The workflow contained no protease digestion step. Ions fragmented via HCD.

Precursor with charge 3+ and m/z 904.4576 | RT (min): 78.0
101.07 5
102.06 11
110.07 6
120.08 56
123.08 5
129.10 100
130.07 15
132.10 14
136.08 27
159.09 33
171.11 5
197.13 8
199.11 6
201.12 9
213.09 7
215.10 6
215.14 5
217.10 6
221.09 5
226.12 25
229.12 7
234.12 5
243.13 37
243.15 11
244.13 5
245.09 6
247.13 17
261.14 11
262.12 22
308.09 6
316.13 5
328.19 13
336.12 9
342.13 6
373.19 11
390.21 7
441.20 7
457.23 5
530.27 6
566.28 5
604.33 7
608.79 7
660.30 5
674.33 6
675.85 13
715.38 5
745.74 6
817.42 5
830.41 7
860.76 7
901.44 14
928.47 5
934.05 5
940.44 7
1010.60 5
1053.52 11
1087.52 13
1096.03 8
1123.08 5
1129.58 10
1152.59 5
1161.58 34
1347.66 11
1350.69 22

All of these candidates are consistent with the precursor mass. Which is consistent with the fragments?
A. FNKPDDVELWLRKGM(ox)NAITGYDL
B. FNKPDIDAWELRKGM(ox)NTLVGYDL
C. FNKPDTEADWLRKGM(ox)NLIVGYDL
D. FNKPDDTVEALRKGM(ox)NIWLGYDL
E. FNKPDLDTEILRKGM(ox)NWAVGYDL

Which one? B, FNKPDIDAWELRKGM(ox)NTLVGYDL. b and y ions that find a matching peak: 6 for A, 12 for B, 8 for C, 6 for D and 9 for E.

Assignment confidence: 0.99
Peak annotations:
* 120.08 = imm. F
* 1161.58 = y20^2
* 159.09 = imm. W
* 136.08 = imm. Y
* 262.12 = b2
* 247.13 = y2
* 901.44 = b8
* 132.10 = y1
* 1087.52 = b9
* 102.06 = imm. E
* 373.19 = b3-NH3
* 1129.58 = y20-CH4SO^2
* 336.12 = internal-GYD
* 441.20 = internal-PDID
* 390.21 = b3
* 608.79 = b10^2
* 229.12 = y2-H2O
* 830.41 = b7
* 245.09 = b2-NH3
* 1123.08 = b19^2
* 234.12 = a2
* 715.38 = b6
* 817.42 = y21^3
* 566.28 = y5